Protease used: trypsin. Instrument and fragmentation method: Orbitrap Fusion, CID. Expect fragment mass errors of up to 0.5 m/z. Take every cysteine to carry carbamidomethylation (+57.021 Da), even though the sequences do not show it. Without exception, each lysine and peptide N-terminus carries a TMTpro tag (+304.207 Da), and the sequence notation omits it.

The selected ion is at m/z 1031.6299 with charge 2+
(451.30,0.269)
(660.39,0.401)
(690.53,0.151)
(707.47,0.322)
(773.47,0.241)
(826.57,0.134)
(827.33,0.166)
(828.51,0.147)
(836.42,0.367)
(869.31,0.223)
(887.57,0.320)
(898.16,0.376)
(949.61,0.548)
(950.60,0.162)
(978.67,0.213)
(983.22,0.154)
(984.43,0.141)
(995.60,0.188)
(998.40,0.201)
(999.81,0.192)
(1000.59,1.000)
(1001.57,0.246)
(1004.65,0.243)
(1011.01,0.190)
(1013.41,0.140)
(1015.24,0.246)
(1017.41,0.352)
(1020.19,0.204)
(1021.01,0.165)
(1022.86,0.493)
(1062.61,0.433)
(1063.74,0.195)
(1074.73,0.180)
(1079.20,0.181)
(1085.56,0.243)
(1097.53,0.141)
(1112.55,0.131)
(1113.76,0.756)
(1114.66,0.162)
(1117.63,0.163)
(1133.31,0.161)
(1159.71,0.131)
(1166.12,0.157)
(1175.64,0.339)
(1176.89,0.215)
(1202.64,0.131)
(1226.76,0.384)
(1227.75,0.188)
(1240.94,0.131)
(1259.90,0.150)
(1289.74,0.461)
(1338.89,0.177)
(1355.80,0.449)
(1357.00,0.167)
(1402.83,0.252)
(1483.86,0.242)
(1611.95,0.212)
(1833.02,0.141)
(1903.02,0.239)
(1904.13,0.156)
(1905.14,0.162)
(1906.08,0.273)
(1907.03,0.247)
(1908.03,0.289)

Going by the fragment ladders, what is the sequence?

A neutral mass of 2061.245 Da follows from the precursor at m/z 1031.6299 with charge 2+.

From a start of water plus a proton (19.018), the y ions read from the C-terminal end:
y1 451.30: +432.28 = K(+304.21)
y3 707.47: +256.17 = a gap consistent with Q + Q
y4 836.42: +128.95 = E
y5 949.61: +113.19 = L/I
y6 1062.61: +113.00 = L/I
y7 1175.64: +113.03 = L/I
y8 1289.74: +114.10 = N
y9 1402.83: +113.09 = L/I
Between the last y ion and the whole peptide (MH+): 659.42 = an unassigned stretch

b ladder as read from the N-terminus, with a proton (1.007) as the base:
b ion 660.39: +659.38 = an unassigned stretch
b ion 773.47: +113.08 = L/I
b ion 887.57: +114.10 = N
b ion 1000.59: +113.02 = L/I
b ion 1113.76: +113.17 = L/I
b ion 1226.76: +113.00 = L/I
b ion 1355.80: +129.04 = E
b ion 1483.86: +128.06 = Q
b ion 1611.95: +128.09 = Q
Subtracting water and the last b ion from MH+: 432.29 = K(+304.21)

Putting the steps together: {659.38}LNLLLEQQK. This is not a full sequence. I and L are not distinguished.

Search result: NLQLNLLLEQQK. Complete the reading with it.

The gap of 659.38 is (+304.21)-NLQ, calculated 659.393.
Calculated mass 2061.244 Da; observed 2061.245 Da.

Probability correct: 0.99
Annotated peaks: 451.30 [y1]; 660.39 [b3]; 707.47 [y3]; 773.47 [b4]; 836.42 [y4]; 887.57 [b5]; 949.61 [y5]; 950.60 [y5 iso1]; 1000.59 [b6]; 1001.57 [b6 iso1]; 1022.86 [precursor-18^2+]; 1062.61 [y6]; 1063.74 [y6 iso1]; 1113.76 [b7]; 1114.66 [b7 iso1]; 1175.64 [y7]; 1226.76 [b8]; 1227.75 [b8 iso1]; 1289.74 [y8]; 1355.80 [b9]; 1357.00 [b9 iso1]; 1402.83 [y9]; 1483.86 [b10]; 1611.95 [b11]